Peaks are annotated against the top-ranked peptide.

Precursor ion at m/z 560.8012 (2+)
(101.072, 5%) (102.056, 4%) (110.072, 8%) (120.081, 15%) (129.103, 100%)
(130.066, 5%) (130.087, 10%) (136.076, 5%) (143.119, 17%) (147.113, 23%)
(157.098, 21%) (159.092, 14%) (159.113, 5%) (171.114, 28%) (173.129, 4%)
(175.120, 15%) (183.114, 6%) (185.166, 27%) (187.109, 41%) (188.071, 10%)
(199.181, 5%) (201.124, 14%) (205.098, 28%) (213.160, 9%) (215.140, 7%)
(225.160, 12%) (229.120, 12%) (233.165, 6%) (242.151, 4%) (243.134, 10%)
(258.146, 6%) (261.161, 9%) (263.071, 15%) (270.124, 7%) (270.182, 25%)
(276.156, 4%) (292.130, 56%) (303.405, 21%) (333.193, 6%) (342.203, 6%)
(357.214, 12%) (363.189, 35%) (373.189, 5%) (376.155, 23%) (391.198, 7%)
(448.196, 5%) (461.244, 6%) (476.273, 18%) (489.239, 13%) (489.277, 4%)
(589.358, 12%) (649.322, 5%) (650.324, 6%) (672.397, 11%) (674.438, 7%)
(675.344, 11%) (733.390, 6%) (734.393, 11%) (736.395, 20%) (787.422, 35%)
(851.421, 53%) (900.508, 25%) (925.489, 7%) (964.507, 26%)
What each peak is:
* 147.11 = y1 +K
* 276.16 = y2 +E
* 363.19 = y3 +S
* 476.27 = y4 +I
* 589.36 = y5 +I
* 736.40 = y6 +M[Oxidation]
* 851.42 = y7 +D
* 964.51 = y8 +I
* 157.10 = b2 +GV
* 270.18 = b3 +I
* 130.09 = y1-NH3
* 258.15 = y2-H2O
* 672.40 = y6-CH4SO
* 787.42 = y7-CH4SO
* 900.51 = y8-CH4SO
* 129.10 = a2
* 376.16 = internal IDM[Oxidation]
* 461.24 = internal M[Oxidation]IIS
* 489.24 = internal IDM[Oxidation]I
* 102.06 = imm(E)
Proposed peptides:
* GVIDM[Oxidation]IISEK: 99%
Modified residues: oxidation on M5; Calculated mass: 1119.5846 Da; Cleavages seen: 8 of 9; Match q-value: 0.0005; Neutral mass: 1119.588 Da; Order taken from the database: G1-V2

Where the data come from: The sample material stems from Drosophila melanogaster. Proteolysis was carried out with trypsin. The peptide ions were fragmented by HCD.